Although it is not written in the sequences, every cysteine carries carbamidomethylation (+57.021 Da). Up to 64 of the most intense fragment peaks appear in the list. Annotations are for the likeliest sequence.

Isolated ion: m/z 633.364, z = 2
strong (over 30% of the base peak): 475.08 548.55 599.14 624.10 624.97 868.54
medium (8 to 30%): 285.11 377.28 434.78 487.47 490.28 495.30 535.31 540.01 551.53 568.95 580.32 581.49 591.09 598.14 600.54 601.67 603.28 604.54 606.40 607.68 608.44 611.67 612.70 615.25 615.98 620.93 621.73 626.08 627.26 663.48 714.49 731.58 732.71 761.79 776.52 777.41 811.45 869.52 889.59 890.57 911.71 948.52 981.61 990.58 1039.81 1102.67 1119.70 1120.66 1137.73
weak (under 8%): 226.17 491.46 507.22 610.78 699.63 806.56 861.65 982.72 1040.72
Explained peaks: y3+ +TEK (377.28), y4+ +L (490.28), y5+ +I (603.28), y6+ +Q (731.58), y7+ +H (868.54), y7++ (434.78), y8+ +L (981.61), y9++ +N (548.55), b3+ +GLN (285.11), b5+ +LH (535.31), b6+ +Q (663.48), b7+ +I (776.52), b8+ +L (889.59), b9+ +T (990.58), b10+ +E (1119.70), y6-NH3+ (714.49), b10-NH3+ (1102.67), a5+ (507.22), a8+ (861.65), precursor-H2O++ (624.10), y6+ iso1 (732.71), b7+ iso1 (777.41), y7+ iso1 (869.52), b8+ iso1 (890.57), y8+ iso1 (982.72)
Candidates:
1. GLNLHQILTEK (prob. 99%)
Modified residues: none
Elemental formula: C56H96N16O17
Bond coverage: 9 of 10
Protein: Ribulokinase (araB, A0AAC9QUT7)
Protein positions: 357-367
Taxon: Eubacterium limosum
Residues whose order the peaks leave open: G1-L2

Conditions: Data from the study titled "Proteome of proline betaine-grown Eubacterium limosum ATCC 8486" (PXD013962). The sample was sourced from Eubacterium limosum. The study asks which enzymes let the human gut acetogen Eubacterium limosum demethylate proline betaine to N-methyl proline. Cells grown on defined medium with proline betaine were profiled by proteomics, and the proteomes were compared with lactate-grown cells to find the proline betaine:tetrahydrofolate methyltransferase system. Sample details: strain: ATCC 8486; material: cells; medium: defined medium with 50 mM proline betaine; treatment: growth substrate proline betaine. Cleavage enzyme: trypsin. MS/MS acquired on Orbitrap Fusion. Fragments were measured at unit resolution, so match them within 0.5 m/z.